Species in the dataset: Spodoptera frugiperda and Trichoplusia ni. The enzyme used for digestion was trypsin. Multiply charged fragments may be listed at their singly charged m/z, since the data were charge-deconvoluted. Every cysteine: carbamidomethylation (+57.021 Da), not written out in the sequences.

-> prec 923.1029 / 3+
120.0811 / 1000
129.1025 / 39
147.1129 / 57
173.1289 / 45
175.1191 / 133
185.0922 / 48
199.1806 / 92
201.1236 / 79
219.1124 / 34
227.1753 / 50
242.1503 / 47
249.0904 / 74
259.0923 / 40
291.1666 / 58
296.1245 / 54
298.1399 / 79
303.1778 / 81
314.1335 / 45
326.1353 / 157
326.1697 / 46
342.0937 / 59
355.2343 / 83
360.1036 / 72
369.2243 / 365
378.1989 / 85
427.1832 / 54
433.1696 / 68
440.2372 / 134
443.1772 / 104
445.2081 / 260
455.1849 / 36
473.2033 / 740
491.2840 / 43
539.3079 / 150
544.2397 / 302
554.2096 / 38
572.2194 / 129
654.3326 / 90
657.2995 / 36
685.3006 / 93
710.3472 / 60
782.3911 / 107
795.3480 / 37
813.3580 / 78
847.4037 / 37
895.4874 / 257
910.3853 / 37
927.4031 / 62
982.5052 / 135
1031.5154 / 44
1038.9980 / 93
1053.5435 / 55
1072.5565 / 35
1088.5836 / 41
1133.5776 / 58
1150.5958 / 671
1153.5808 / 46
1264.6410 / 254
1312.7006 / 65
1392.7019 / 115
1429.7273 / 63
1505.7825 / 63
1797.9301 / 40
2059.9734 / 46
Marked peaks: y1 +R = 175.1191, y2 +Q = 303.1778, y3 +H = 440.2372, y4 +V = 539.3079, y5 +D = 654.3326, y6 +Q = 782.3911, y8 +SL = 982.5052, y9 +A = 1053.5435, y10 +P = 1150.5958, y11 +N = 1264.6410, y12 +Q = 1392.7019, y13 +L = 1505.7825, y18^2 = 1038.9980, b3 +[-17.0265]-QDV = 326.1353, b4 +F = 473.2033, b5 +A = 544.2397, y10-17 = 1133.5776, y18-17 = 2059.9734, a3 = 298.1399, a4 = 445.2081, SL-28 internal = 173.1289, PS internal = 185.0922, SL internal = 201.1236, FA internal = 219.1124, LQ internal = 242.1503, EE internal = 259.0923, PSE-18 internal = 296.1245, PSE internal = 314.1335, PSEE internal = 443.1772, PSEEE internal = 572.2194, PSEEEL internal = 685.3006, F immonium = 120.0811
Candidate peptides: {"[-17.0265]-QDVFAFPSEEELQNPASLQDVHQR": 0.99}
Modifications: cyclisation to pyroglutamate on the N-terminus
Molecular formula: C121H179N33O42
Error: -0.6 ppm
Cleavages seen: 16 of 23
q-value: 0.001
Measured neutral mass: 2766.287 Da
Residues the ladder does not order: Q1-V3, P7-E11, S17-L18